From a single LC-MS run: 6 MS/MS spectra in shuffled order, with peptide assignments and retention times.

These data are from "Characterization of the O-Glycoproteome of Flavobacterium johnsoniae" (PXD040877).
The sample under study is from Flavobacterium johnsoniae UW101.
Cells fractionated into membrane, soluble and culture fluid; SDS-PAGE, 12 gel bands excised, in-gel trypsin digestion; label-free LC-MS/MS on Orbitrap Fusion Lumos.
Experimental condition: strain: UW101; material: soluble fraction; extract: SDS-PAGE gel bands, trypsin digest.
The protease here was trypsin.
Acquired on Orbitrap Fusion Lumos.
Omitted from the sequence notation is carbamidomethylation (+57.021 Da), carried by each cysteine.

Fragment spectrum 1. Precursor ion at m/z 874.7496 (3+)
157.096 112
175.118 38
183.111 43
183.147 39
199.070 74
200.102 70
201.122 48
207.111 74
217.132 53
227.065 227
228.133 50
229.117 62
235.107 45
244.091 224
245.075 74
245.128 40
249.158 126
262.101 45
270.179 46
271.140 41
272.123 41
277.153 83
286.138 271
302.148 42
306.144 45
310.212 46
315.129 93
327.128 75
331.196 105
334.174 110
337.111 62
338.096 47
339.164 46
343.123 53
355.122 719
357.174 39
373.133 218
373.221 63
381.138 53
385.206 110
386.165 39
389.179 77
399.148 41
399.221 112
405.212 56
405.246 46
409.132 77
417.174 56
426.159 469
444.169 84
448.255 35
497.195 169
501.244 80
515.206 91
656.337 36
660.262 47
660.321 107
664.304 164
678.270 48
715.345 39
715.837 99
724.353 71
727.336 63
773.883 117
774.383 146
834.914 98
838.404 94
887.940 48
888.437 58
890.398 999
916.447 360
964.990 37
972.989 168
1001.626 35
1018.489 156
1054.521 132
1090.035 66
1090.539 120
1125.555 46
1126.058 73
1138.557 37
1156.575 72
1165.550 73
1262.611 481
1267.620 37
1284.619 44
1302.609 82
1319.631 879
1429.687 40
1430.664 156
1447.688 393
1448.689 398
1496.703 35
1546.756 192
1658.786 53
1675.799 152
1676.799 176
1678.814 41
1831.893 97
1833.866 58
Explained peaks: y3 +YRY = 501.24; y4 +Y = 664.30; y6 +PE = 890.40; y7 +K = 1018.49; y8 +F = 1165.55; y9 +P = 1262.61; y10 +G = 1319.63; y10^2 = 660.32; y11 +Q = 1447.69; y11^2 = 724.35; y12 +V = 1546.76; y12^2 = 773.88; y13 +E = 1675.80; y13^2 = 838.40; y14^2 +V = 887.94; y15 +G = 1831.89; y15^2 = 916.45; y16^2 +I = 972.99; y17^2 +Y = 1054.52; y18^2 +A = 1090.04; y19^2 +A = 1125.56; b2 +ED = 245.08; b3 +Q = 373.13; b4 +A = 444.17; b5 +A = 515.21; b6 +Y = 678.27; y10-NH3 = 1302.61; y11-H2O = 1429.69; y11-NH3 = 1430.66; y11-H2O^2 = 715.35; y11-NH3^2 = 715.84; y13-NH3 = 1658.79; b2-H2O = 227.07; b3-H2O = 355.12; b4-H2O = 426.16; b5-H2O = 497.20; b6-H2O = 660.26; internal-GV = 157.10; internal-QA = 200.10; internal-VE-CO = 201.12; internal-AY-CO = 207.11; internal-PF-CO = 217.13; internal-VQ = 228.13; internal-VE = 229.12; internal-AY = 235.11; internal-DQ = 244.09; internal-PF = 245.13; internal-YI-CO = 249.16; internal-IGV = 270.18; internal-QAA = 271.14; internal-YI = 277.15; internal-GVE = 286.14; internal-GPF = 302.15; internal-AAY = 306.14; internal-DQA = 315.13; internal-YIG = 334.17; internal-EVQ-H2O = 339.16; internal-EVQ = 357.17; internal-PFK = 373.22; internal-GVEV = 385.21; internal-DQAA = 386.17; internal-IGVE = 399.22; internal-AYIG = 405.21; y12^2+i = 774.38; y14^2+i = 888.44; y18^2+i = 1090.54; y19^2+i = 1126.06; y11+i = 1448.69; y13+i = 1676.80
Possible peptides:
#1 EDQAAYIGVEVQGPFKPEYYRY	0.99
Elution time: 37.8 minutes

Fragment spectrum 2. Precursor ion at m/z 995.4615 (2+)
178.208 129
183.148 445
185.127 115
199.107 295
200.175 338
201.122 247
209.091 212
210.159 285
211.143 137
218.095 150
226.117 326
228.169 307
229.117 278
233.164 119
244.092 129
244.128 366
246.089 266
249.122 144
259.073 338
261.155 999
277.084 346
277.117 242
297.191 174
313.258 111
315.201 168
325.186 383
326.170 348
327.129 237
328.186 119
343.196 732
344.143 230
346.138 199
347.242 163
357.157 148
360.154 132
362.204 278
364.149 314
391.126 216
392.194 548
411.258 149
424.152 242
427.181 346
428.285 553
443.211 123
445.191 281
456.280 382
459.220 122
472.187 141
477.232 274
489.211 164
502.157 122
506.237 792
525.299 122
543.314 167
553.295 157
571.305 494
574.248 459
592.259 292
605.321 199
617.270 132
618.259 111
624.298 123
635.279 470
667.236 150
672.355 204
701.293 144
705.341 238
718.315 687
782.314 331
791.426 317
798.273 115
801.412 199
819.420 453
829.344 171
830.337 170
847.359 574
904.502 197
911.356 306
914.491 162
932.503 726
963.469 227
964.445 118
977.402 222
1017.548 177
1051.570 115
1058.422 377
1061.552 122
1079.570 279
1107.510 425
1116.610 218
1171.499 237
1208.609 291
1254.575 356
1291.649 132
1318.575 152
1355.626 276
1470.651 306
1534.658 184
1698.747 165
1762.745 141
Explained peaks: y2 +NK = 261.16; y3 +M = 392.19; y4 +N = 506.24; y5 +E = 635.28; y6 +M[Oxidation] = 782.31; y7 +E = 911.36; y8 +F = 1058.42; y9 +L = 1171.50; y10 +F = 1318.58; y12 +DT = 1534.66; y14 +DL = 1762.75; b2 +KV = 228.17; b3 +D = 343.20; b4 +L = 456.28; b5 +D = 571.31; b6 +T = 672.36; b7 +F = 819.42; b8 +L = 932.50; b9 +F = 1079.57; b10 +E = 1208.61; y2-NH3 = 244.13; y4-NH3 = 489.21; y5-H2O = 617.27; y6-CH4SO = 718.32; y7-CH4SO = 847.36; y9-CH4SO = 1107.51; y10-CH4SO = 1254.58; y11-CH4SO = 1355.63; y12-CH4SO = 1470.65; b2-H2O = 210.16; b2-NH3 = 211.14; b3-H2O = 325.19; b3-NH3 = 326.17; b5-H2O = 553.30; b7-H2O = 801.41; b8-H2O = 914.49; b9-H2O = 1061.55; b11-CH4SO = 1291.65; a2 = 200.18; a3 = 315.20; a4 = 428.29; a5 = 543.31; a7 = 791.43; a9 = 1051.57; precursor-CH4SO^2 = 963.47; internal-DL-CO = 201.12; internal-NM-CO = 218.10; internal-DL = 229.12; internal-EN = 244.09; internal-NM = 246.09; internal-TF = 249.12; internal-EM[Oxidation]-H2O = 259.07; internal-EM[Oxidation] = 277.08; internal-FE = 277.12; internal-VDL = 328.19; internal-DLD = 344.14; internal-DTF-H2O = 346.14; internal-TFL = 362.20; internal-DTF = 364.15; internal-M[Oxidation]EN = 391.13; internal-FEM[Oxidation] = 424.15; internal-VDLD = 443.21; internal-DLDT = 445.19; internal-LDTF = 477.23
Possible peptides:
#1 KVDLDTFLFEM[Oxidation]ENMNK	0.99
Elution time: 38.2 minutes

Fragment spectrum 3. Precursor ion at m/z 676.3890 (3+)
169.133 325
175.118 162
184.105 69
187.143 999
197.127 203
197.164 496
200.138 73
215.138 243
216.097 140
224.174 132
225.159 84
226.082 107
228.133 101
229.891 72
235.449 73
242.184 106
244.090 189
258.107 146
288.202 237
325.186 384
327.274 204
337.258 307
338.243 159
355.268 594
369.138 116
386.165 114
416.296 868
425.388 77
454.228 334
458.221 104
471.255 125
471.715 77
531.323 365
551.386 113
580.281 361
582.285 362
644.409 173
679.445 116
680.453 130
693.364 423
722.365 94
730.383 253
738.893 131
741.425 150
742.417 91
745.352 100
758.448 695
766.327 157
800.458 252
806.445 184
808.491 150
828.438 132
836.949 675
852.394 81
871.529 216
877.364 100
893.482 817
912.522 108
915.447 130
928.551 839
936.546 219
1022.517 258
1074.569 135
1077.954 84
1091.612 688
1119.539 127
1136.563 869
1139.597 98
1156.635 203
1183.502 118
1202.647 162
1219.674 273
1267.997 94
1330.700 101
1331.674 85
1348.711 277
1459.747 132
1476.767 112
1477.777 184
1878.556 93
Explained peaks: y3 +LRK = 416.30; y4 +D = 531.32; y5 +I = 644.41; y6 +N = 758.45; y7 +L = 871.53; y8 +G = 928.55; y9 +Y = 1091.61; y10 +Q = 1219.67; y11 +E = 1348.71; y12 +Q = 1476.77; y12^2 = 738.89; y14^2 +PV = 836.95; y15^2 +I = 893.48; b2 +KI = 242.18; b3 +I = 355.27; b5 +PV = 551.39; b6 +Q = 679.45; b7 +E = 808.49; b8 +Q = 936.55; b10 +YG = 1156.64; b14^2 = 806.45; y3-NH3^2 = 200.14; y6-NH3 = 741.43; y10-NH3 = 1202.65; y11-H2O = 1330.70; y11-NH3 = 1331.67; y12-NH3 = 1459.75; y12-NH3^2 = 730.38; y14-NH3^2 = 828.44; b2-H2O = 224.17; b2-NH3 = 225.16; b3-H2O = 337.26; b3-NH3 = 338.24; b3-H2O^2 = 169.13; b10-NH3 = 1139.60; a3 = 327.27; internal-PV = 197.13; internal-VQ = 228.13; internal-QE = 258.11; internal-PVQ = 325.19; internal-QEQ = 386.17; internal-PVQE = 454.23; internal-PVQEQ = 582.29; internal-PVQEQY = 745.35; y12+i = 1477.78
Possible peptides:
#1 KIIPVQEQYGLNIDLRK	0.99
Elution time: 31.5 minutes

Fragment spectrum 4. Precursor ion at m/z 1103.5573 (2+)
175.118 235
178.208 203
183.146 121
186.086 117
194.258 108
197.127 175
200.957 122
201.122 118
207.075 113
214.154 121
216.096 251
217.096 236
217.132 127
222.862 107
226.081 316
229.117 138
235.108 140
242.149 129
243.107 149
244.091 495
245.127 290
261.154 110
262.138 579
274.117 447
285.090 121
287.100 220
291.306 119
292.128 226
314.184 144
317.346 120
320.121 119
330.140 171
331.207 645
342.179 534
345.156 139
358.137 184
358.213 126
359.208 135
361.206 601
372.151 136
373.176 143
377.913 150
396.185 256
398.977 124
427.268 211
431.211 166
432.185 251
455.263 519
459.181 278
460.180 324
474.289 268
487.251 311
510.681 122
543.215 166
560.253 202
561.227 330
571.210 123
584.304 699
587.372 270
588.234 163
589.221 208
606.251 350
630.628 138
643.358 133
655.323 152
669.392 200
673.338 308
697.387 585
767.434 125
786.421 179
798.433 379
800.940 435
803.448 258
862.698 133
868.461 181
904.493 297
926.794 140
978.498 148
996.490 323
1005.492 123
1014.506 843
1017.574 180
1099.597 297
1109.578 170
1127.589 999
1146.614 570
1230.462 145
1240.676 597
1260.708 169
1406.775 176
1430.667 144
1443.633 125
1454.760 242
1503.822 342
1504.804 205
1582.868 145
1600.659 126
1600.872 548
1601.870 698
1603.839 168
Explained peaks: y2 +DK = 262.14; y3 +V = 361.21; y4 +I = 474.29; y5 +L = 587.37; y7 +SE = 803.45; y8 +T = 904.49; y9 +I = 1017.57; y10 +E = 1146.61; y12 +FI = 1406.78; y13 +P = 1503.82; y14 +P = 1600.87; y14^2 = 800.94; b2 +FS = 235.11; b3 +G = 292.13; b6 +ANE = 606.25; y7-NH3 = 786.42; y14-H2O = 1582.87; b2-H2O = 217.10; b3-H2O = 274.12; b4-H2O = 345.16; b5-NH3 = 460.18; b6-H2O = 588.23; b6-NH3 = 589.22; internal-SGA = 216.10; internal-GAN = 243.11; internal-SGAN = 330.14; internal-PPF = 342.18; internal-PFI = 358.21; internal-GANE = 372.15; internal-EITS = 431.21; internal-PPFI = 455.26; internal-PFIE = 487.25; internal-PPFIE = 584.30; internal-PPFIEI = 697.39; y14+i = 1601.87
Possible peptides:
#1 FSGANEPPFIEITSELIVDK	0.99
Elution time: 48.2 minutes

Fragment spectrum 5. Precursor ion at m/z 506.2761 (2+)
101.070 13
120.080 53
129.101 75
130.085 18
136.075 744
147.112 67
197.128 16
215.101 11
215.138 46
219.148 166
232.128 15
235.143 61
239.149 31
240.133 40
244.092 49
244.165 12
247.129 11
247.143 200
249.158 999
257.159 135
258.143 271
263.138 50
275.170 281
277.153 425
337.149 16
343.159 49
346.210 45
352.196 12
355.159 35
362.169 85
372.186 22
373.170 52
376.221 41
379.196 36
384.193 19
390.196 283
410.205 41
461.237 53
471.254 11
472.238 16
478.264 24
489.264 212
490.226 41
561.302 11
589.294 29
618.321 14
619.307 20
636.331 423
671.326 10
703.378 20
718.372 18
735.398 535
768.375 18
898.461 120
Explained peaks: y1 +K = 147.11; y2 +Q = 275.17; y3 +D = 390.20; y4 +V = 489.26; y5 +F = 636.33; y6 +V = 735.40; y7 +Y = 898.46; b2 +LY = 277.15; b3 +V = 376.22; y1-H2O = 129.10; y1-NH3 = 130.09; y2-H2O = 257.16; y2-NH3 = 258.14; y3-H2O = 372.19; y3-NH3 = 373.17; y4-H2O = 471.25; y4-NH3 = 472.24; y5-H2O = 618.32; y5-NH3 = 619.31; y6-NH3 = 718.37; a2 = 249.16; internal-VD = 215.10; internal-VF-CO = 219.15; internal-YV-CO = 235.14; internal-DQ = 244.09; internal-VF = 247.14; internal-YV = 263.14; internal-VDQ = 343.16; internal-VFV = 346.21; internal-FVD = 362.17; internal-YVF = 410.21; internal-VFVD = 461.24; internal-FVDQ = 490.23; Imm-Q = 101.07; Imm-F = 120.08; Imm-Y = 136.08
Possible peptides:
#1 LYVFVDQK	0.99
Elution time: 31.6 minutes

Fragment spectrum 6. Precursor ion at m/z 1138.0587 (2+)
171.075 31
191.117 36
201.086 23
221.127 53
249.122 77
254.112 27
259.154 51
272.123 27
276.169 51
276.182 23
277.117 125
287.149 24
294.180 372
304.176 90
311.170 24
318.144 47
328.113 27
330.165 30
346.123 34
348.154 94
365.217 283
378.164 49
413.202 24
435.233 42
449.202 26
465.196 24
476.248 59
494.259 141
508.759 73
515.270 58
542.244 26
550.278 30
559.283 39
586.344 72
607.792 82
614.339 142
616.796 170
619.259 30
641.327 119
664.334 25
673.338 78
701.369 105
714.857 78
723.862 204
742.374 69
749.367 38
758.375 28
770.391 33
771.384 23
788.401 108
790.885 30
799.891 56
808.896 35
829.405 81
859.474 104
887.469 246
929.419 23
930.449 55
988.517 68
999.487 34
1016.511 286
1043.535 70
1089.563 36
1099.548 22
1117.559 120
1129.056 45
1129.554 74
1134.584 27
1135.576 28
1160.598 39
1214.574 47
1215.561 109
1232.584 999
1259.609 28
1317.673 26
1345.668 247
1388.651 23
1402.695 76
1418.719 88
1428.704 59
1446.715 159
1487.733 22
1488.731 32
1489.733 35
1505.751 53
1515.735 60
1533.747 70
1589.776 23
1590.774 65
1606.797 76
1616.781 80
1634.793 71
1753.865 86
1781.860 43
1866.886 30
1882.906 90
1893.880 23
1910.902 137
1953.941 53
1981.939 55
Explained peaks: y2 +FK = 294.18; y3 +A = 365.22; y4 +E = 494.26; y5 +F = 641.33; y6 +T = 742.37; y7 +S = 829.41; y8 +T = 930.45; y9 +L = 1043.54; y11 +TD = 1259.61; y12 +E = 1388.65; y13 +V = 1487.73; b2 +RF = 304.18; b4 +PN = 515.27; b5 +V = 614.34; b6 +S = 701.37; b7 +S = 788.40; b8 +V = 887.47; b9 +E = 1016.51; b10 +T = 1117.56; b10^2 = 559.28; b11 +D = 1232.58; b11^2 = 616.80; b12 +L = 1345.67; b12^2 = 673.34; b13 +T = 1446.72; b13^2 = 723.86; b14 +S = 1533.75; b15 +T = 1634.79; b16 +F = 1781.86; b17 +E = 1910.90; b18 +A = 1981.94; y2-H2O = 276.17; y4-H2O = 476.25; y18-H2O = 1953.94; b2-NH3 = 287.15; b7-H2O = 770.39; b9-NH3 = 999.49; b10-H2O = 1099.55; b10-H2O^2 = 550.28; b11-H2O = 1214.57; b11-NH3 = 1215.56; b11-H2O^2 = 607.79; b12-H2O^2 = 664.33; b13-H2O = 1428.70; b13-H2O^2 = 714.86; b14-H2O = 1515.74; b14-H2O^2 = 758.38; b15-H2O = 1616.78; b15-H2O^2 = 808.90; b17-NH3 = 1893.88; a2 = 276.18; a5 = 586.34; a8 = 859.47; a9 = 988.52; a10 = 1089.56; a12 = 1317.67; a13 = 1418.72; a14 = 1505.75; a15 = 1606.80; a16 = 1753.87; a17 = 1882.91; precursor-H2O^2 = 1129.06; precursor-NH3^2 = 1129.55; internal-EA = 201.09; internal-TF-CO = 221.13; internal-TF = 249.12; internal-FE = 277.12; internal-PNV = 311.17; internal-ETD-H2O = 328.11; internal-VET = 330.17; internal-ETD = 346.12; internal-FEA = 348.15; internal-TFE = 378.16; internal-TFEA = 449.20; internal-STFE = 465.20; y13+i = 1488.73; y13+2i = 1489.73
Possible peptides:
#1 RFPNVSSVETDLTSTFEAFK	0.99
Elution time: 42.1 minutes